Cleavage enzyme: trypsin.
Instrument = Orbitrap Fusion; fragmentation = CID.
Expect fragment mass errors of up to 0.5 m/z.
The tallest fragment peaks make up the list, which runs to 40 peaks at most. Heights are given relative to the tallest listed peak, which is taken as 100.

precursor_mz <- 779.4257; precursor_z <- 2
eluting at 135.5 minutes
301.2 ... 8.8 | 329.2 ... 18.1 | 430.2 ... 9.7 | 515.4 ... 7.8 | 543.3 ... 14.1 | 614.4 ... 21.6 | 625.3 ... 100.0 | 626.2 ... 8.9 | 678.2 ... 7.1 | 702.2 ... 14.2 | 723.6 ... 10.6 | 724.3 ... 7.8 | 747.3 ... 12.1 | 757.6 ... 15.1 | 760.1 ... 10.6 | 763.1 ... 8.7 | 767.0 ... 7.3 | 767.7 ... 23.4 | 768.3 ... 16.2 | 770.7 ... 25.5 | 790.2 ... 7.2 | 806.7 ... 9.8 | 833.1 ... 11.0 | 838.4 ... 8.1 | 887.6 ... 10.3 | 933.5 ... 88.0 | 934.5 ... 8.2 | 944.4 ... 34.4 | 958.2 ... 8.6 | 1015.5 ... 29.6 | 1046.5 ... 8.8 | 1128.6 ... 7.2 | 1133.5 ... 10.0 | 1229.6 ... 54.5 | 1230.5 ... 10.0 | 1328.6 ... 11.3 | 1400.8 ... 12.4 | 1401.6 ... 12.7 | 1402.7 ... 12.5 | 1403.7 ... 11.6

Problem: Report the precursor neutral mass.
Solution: (m/z − 1.00728) × 2 = 1556.837 Da.

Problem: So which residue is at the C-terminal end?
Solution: The residue is arginine (R).

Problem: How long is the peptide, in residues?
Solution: Its length is 12 residues.

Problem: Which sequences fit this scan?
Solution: [+229.1629]-VTIAGFDLSSYR [confident]

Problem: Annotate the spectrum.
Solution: 625.3 (y5); 944.4 (y8 +GFD); 1015.5 (y9 +A); 1128.6 (y10 +I); 1229.6 (y11 +T); 329.2 (b1 +[+229.1629]-V); 430.2 (b2 +T); 543.3 (b3 +I); 614.4 (b4 +A); 933.5 (b7 +GFD); 1046.5 (b8 +L); 1133.5 (b9 +S); 301.2 (a1); 515.4 (a3); 770.7 (prec-H2O(2+)); 626.2 (y5 isotope); 934.5 (b7 isotope); 1230.5 (y11 isotope)

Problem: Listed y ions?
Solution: y5, y8, y9, y10 and y11.